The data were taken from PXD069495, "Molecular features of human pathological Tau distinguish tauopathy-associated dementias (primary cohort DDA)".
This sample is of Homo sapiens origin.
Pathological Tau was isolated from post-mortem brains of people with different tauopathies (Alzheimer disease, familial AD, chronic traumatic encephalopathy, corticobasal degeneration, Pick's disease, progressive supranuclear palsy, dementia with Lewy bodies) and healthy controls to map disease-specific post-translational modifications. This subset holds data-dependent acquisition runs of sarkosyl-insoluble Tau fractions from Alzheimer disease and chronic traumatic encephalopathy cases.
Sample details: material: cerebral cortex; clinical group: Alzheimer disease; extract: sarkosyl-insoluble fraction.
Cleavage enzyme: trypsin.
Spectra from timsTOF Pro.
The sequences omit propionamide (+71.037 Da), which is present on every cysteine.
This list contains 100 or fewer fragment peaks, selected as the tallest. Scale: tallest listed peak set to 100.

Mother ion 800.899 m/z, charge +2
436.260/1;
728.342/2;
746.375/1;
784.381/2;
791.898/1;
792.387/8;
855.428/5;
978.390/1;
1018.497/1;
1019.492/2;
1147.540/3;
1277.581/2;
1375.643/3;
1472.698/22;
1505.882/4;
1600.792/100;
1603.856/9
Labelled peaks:
| m/z | ion |
|---|---|
| 784.381 | y6 |
| 855.428 | y7 |
| 1018.497 | y8 |
| 1147.540 | y9 |
| 1375.643 | y11 |
| 1472.698 | y12 |
| 746.375 | b6 |
| 728.342 | y12-NH3++ |
| 436.260 | b4-H2O |
| 791.898 | parent-H2O++ |
| 792.387 | parent-NH3++ |
| 1600.792 | parent |
Best match: KPVEEYANCHLAR (prob. 99%)
PTMs: only the fixed ones
Theoretical neutral mass: 1599.7828 Da
Intensity explained: 90%
Protein match: Serotransferrin (TF, P02787)
Organism: Homo sapiens
Precursor neutral mass: 1599.783 Da